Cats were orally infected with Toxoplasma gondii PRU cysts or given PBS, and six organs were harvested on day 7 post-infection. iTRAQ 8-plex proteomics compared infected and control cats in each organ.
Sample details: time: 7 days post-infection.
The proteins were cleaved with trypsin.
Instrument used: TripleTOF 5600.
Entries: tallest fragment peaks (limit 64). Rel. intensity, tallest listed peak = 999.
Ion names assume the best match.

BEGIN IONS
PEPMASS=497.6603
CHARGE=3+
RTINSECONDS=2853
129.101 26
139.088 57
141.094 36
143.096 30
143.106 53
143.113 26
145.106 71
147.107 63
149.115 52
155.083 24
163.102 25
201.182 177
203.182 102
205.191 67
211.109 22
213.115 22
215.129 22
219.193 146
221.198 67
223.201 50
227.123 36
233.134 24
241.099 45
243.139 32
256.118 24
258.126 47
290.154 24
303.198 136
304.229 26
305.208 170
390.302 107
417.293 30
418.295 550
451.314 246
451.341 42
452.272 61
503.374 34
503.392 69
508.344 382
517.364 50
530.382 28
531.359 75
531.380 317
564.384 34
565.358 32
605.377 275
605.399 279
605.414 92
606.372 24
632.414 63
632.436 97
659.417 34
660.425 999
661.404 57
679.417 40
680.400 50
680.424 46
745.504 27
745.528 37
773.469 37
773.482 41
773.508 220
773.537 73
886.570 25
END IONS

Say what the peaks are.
{"y3^2+": 303.198, "a1": 390.302, "b1": 418.295, "y1": 451.314, "a2": 503.392, "y2": 508.344, "b2": 531.380, "y3": 605.399, "a3": 632.436, "b3": 660.425, "b4": 773.508}

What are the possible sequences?
[iTRAQ8plex]-LLELLPGK[iTRAQ8plex]
Probability correct: 99%

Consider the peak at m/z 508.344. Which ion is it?
The ion at m/z 508.344 is y2, corresponding to the last 2 residues (GK), charge 1+.